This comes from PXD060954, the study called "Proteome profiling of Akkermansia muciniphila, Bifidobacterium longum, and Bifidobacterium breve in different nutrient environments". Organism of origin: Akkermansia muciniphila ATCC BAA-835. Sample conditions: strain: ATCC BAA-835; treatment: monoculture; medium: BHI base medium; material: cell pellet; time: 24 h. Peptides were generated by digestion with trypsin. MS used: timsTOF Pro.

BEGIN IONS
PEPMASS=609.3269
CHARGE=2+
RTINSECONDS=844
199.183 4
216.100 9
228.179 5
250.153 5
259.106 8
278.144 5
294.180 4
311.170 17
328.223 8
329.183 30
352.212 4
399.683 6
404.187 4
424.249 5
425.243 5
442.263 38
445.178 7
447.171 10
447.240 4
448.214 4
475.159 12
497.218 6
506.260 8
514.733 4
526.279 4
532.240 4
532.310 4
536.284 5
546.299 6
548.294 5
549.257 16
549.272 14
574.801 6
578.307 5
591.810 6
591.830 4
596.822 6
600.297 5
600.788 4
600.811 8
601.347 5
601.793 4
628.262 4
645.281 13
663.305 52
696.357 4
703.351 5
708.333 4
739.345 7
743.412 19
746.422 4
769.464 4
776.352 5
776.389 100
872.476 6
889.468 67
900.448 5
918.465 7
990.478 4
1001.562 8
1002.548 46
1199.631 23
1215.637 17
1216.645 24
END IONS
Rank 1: NTLILNTDGTR
Assignment confidence: secure
Next best: none close
PTMs: none; Error: -1.6 ppm; Source protein: Lipocalin-like domain-containing protein (Amuc_1202, B2URE2); Taxon: Akkermansia muciniphila; Residues whose order the peaks leave open: N1-T2, D8-R11
Marked peaks:
* 216.100 = b2
* 311.170 = b3-H2O
* 328.223 = int(TLI)
* 329.183 = b3
* 424.249 = b4-H2O
* 425.243 = b4-NH3
* 442.263 = b4
* 448.214 = y4
* 532.240 = y5-NH3
* 549.257 = y5
* 600.811 = p-NH3^2+
* 663.305 = y6
* 776.389 = y7
* 889.468 = y8
* 1002.548 = y9